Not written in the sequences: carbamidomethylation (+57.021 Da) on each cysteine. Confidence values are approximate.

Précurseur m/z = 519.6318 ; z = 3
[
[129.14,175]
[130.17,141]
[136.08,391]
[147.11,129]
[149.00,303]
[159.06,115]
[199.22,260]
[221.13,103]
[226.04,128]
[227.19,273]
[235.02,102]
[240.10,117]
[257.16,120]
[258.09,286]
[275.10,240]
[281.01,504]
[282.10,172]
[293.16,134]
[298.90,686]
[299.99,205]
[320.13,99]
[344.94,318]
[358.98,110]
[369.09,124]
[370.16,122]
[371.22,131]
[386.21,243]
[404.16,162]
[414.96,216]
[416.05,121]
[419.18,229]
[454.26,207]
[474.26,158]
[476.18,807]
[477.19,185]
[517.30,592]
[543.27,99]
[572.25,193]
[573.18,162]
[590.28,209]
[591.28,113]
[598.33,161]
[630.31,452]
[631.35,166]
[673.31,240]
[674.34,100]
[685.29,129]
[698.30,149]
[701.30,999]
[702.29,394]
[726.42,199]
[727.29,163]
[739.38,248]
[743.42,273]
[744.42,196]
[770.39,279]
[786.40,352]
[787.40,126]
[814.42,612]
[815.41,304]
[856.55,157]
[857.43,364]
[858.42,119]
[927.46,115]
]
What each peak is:
147.11	y1
257.16	y2-H2O
258.09	y2-NH3
275.10	y2
386.21	y3-H2O
404.16	y3
419.18	b3
476.18	b4
477.19	b4 M+1
517.30	y4
630.31	y5
631.35	y5 M+1
701.30	b6
702.29	b6 M+1
726.42	y6-NH3
743.42	y6
814.42	b7
815.41	b7 M+1
856.55	y7
927.46	b8
Potential peptides:
1. RDFGPQLLILEQK 0.99
Modifications: none | Formula: C71H117N19O20 | Monoisotopic mass: 1555.8722 Da | Backbone bonds with an ion: 9 of 12 | Residues whose order the peaks leave open: R1-F3, P5-Q6

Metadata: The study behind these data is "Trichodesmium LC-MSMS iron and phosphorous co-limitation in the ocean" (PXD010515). Organism(s): Trichodesmium erythraeum IMS101. Sample conditions: strain: IMS101. Proteins were subjected to digestion with trypsin. Measurements were performed with Orbitrap Fusion as the instrument. Expect fragment mass errors of up to 0.5 m/z.